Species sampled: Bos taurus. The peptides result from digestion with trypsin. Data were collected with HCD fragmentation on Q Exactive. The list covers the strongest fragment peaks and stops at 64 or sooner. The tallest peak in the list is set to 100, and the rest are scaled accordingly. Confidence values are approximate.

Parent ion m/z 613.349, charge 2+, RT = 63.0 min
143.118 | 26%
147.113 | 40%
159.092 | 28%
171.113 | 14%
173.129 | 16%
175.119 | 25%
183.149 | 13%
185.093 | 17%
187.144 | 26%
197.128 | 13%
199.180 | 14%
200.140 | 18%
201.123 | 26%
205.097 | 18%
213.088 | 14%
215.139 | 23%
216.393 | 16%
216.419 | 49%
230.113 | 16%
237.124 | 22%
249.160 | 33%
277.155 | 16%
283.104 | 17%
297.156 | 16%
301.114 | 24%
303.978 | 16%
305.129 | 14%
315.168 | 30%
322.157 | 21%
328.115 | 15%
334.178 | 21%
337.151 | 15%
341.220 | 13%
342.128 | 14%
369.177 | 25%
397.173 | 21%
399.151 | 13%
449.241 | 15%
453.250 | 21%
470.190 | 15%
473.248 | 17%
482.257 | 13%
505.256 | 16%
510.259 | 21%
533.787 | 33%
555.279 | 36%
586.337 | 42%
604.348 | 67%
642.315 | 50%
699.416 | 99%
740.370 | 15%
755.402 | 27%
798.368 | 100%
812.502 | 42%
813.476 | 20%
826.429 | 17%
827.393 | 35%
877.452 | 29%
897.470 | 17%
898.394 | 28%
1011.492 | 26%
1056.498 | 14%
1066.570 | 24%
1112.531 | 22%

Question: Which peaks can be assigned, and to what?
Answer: y_1+ = 175.119 | b_3-H2O+ = 283.104 | int(INS-H2O) = 297.156 | b_3+ = 301.114 | int(INS) = 315.168 | int(IIN) = 341.220 | b_4-NH3+ = 397.173 | y_4+ = 473.248 | b_5-NH3+ = 510.259 | y_5+ = 586.337 | parent-H2O++ = 604.348 | y_6+ = 699.416 | y_7+ = 812.502

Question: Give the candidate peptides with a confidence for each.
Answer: QGDLIIINSPR (confidence 99%)